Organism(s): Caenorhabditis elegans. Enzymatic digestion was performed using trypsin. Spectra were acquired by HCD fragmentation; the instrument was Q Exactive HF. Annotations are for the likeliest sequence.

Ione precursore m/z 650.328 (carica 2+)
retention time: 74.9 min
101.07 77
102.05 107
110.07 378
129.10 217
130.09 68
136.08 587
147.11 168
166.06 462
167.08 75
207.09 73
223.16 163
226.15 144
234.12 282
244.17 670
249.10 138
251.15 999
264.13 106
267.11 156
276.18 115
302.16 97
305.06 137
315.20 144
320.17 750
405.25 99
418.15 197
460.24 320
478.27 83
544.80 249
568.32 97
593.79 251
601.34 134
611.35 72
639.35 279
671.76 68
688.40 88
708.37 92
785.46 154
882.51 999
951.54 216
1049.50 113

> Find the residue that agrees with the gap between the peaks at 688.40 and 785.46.
The residue mass of proline (P) is 97.05, which matches the gap of 97.06.

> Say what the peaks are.
147.11 = y1 +K; 244.17 = y2 +P; 315.20 = y3 +A; 478.27 = y4 +Y; 688.40 = y6 +PI; 785.46 = y7 +P; 882.51 = y8 +P; 593.79 = y10²⁺ +HS[+79.9663]; 251.15 = b2 +IH; 418.15 = b3 +S[+79.9663]; 129.10 = y1-H2O; 130.09 = y1-NH3; 226.15 = y2-H2O; 951.54 = y9-H3PO4; 544.80 = y10-H3PO4²⁺; 320.17 = b3-H3PO4; 223.16 = a2; 601.34 = parent-H3PO4²⁺; 305.06 = internal HS[+79.9663]; 405.25 = internal PPPI; 639.35 = internal PPPIYA; 110.07 = H immonium; 136.08 = Y immonium

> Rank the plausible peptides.
IHS[+79.9663]PPPIYAPK 99%

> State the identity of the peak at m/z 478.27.
m/z 478.27 = y4; the last 4 residues (YAPK), charge 1+.

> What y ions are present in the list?
y1, y2, y3, y4, y6, y7, y8 and y10.

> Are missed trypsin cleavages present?
Missed sites: 0.

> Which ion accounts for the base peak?
The annotation at m/z 882.51 is y8, which stands for the last 8 residues (PPPIYAPK), charge 1+.